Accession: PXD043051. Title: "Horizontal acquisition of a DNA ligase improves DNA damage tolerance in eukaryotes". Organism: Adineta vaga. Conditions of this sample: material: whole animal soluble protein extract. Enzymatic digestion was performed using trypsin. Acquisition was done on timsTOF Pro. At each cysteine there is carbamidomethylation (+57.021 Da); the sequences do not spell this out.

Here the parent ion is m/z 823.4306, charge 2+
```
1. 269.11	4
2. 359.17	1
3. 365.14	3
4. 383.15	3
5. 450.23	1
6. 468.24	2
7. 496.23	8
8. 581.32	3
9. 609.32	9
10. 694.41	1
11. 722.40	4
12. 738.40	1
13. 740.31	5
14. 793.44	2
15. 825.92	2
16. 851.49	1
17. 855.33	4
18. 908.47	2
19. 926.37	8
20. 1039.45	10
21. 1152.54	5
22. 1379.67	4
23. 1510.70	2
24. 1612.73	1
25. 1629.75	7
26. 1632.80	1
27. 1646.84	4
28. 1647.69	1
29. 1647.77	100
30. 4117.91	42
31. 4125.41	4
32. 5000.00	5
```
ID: GIAFYNELANIHQR
Posterior probability: 60%
Alternative assignments: none in contention
Observed mass: 1644.847 Da
Peaks accounted for: 738.40 = y6; 851.49 = y7; 908.47 = b8
Likely also present: HMNLILADCEEFR, charge 2, m/z 824.39; its peaks: 269.11 = b2; 383.15 = b3; 496.23 = b4; 609.32 = b5; 722.40 = b6; 740.31 = y5; 793.44 = b7; 855.33 = y6; 926.37 = y7; 1039.45 = y8; 1152.54 = y9; 1379.67 = y11; 1510.70 = y12